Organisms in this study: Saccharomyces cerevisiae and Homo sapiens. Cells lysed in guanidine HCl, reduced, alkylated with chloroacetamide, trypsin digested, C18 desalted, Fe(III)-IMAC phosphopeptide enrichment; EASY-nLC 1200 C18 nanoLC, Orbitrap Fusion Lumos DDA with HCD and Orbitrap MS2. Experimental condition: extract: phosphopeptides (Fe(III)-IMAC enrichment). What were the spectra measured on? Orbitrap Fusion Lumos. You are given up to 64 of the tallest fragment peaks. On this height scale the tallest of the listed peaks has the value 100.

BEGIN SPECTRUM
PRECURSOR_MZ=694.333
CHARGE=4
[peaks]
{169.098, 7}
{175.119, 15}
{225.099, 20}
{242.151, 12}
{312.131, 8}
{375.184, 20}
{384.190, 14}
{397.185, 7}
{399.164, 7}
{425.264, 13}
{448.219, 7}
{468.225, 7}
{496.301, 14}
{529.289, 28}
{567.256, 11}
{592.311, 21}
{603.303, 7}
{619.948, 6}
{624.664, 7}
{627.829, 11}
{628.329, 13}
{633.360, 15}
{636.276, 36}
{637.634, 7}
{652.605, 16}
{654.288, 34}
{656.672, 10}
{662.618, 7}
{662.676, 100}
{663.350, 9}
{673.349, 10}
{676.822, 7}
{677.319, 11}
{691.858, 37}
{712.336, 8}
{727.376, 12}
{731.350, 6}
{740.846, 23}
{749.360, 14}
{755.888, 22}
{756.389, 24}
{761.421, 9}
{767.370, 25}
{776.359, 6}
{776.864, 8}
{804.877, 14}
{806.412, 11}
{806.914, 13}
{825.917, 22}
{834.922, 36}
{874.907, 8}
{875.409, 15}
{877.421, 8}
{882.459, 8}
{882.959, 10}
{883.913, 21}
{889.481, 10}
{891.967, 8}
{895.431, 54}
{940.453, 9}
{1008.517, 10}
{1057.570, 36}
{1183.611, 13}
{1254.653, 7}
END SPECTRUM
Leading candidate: SHSSPASLQLGTGAGAAGS[Phospho]PAQQHAHLR (prob. 99%)
Mods: phosphorylation on S19
Elemental formula: C112H181N40O41P
Monoisotopic mass: 2773.3046 Da
Share of listed intensity explained: 77%
Order taken from the database: S1-H2, P5-A6, G11-T12, A17-S19, P20-A21, H26-L27
Fragment annotation: {"169.098": "int PA", "175.119": "y1", "225.099": "b2", "242.151": "int LQ", "312.131": "b3", "375.184": "b8-H2O 2+", "384.190": "b8 2+", "399.164": "b4", "425.264": "y3", "448.219": "b9 2+", "496.301": "y4", "529.289": "y9 2+", "567.256": "b6", "592.311": "y11-H3PO4 2+", "603.303": "b13-H2O 2+", "627.829": "y12-H3PO4 2+", "628.329": "y12-H3PO4 2+ isotope", "633.360": "y5", "636.276": "b7-H2O", "654.288": "b7", "663.350": "y13-H3PO4 2+", "676.822": "y12 2+", "677.319": "y12 2+ isotope", "691.858": "y14-H3PO4 2+", "712.336": "y13 2+", "727.376": "y15-H3PO4 2+", "740.846": "y14 2+", "749.360": "b8-H2O", "755.888": "y16-H3PO4 2+", "756.389": "y16-H3PO4 2+ isotope", "761.421": "y6", "767.370": "b8", "776.359": "y15 2+", "776.864": "y15 2+ isotope", "804.877": "y16 2+", "806.412": "y17-H3PO4 2+", "806.914": "y17-H3PO4 2+ isotope", "834.922": "y18-H3PO4 2+", "874.907": "y18-H2O 2+", "875.409": "y18-H2O 2+ isotope", "877.421": "b9-H2O", "883.913": "y18 2+", "889.481": "y7", "895.431": "b9", "940.453": "y19 2+", "1008.517": "b10", "1057.570": "y9", "1183.611": "y11-H3PO4", "1254.653": "y12-H3PO4"}